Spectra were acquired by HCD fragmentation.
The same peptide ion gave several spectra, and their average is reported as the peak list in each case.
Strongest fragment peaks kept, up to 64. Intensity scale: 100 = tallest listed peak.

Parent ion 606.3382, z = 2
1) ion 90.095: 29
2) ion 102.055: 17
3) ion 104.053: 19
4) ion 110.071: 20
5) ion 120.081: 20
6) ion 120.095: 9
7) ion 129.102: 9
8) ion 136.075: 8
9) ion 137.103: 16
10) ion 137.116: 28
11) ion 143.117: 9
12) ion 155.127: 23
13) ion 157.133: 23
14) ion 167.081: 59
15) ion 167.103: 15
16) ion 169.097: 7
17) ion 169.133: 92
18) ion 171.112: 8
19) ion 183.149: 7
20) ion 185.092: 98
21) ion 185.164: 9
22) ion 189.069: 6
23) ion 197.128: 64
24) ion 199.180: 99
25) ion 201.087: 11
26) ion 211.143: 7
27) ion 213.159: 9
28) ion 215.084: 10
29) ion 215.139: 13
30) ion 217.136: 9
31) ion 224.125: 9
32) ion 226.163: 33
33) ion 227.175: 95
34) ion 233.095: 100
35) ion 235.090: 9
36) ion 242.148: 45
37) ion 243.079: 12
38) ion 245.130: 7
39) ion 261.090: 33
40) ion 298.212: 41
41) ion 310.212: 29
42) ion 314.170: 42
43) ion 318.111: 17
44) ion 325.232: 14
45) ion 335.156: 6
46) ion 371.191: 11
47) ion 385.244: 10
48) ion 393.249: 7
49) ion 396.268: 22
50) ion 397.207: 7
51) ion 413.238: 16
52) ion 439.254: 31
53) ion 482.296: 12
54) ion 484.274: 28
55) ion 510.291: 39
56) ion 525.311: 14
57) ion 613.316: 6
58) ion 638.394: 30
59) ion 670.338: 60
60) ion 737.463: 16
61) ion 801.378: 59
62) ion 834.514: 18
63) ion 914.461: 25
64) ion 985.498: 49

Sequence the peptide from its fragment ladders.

Neutral precursor mass: 1210.662 Da, from m/z 606.3382 at charge 2+.

The y-ion series, read from the C-terminus, with a start of 19.018 (water plus a proton):
y 242.148: +223.130 = a gap that this step does not resolve
y 371.191: +129.043 = E
y 484.274: +113.083 = L/I
y 613.316: +129.042 = E
y 670.338: +57.022 = G
y 801.378: +131.040 = M
y 914.461: +113.083 = L/I
y 985.498: +71.037 = A
The whole peptide (MH+) lies 226.17 above the last y ion, matching maybe L/I + L/I

b series, read from the N-terminus, starting from a proton (1.007):
b2 227.175: +226.168 = maybe L/I + L/I
b3 298.212: +71.037 = A

Sequence with mass gaps: [gap 226.168]ALMGELE[gap 223.130]. I and L are not distinguished.

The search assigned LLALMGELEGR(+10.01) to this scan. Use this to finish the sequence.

LL weighs 226.168, for the gap of 226.168.
GR(+10.01) weighs 223.131, for the gap of 223.130.
Peptide mass: 1210.662 Da (calculated).

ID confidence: very high, 99%
Peak identities:
| m/z | ion |
|---|---|
| 199.18 | a2 |
| 227.18 | b2 |
| 670.34 | y6 |
| 801.38 | y7 |
| 985.50 | y9 |
| 242.15 | y2 |
| 298.21 | b3 |
| 484.27 | y4 |
| 914.46 | y8 |
| 104.05 | imm(M) |
| 102.06 | imm(E) |
| 318.11 | internal-MGE |
| 371.19 | y3 |
| 613.32 | y5 |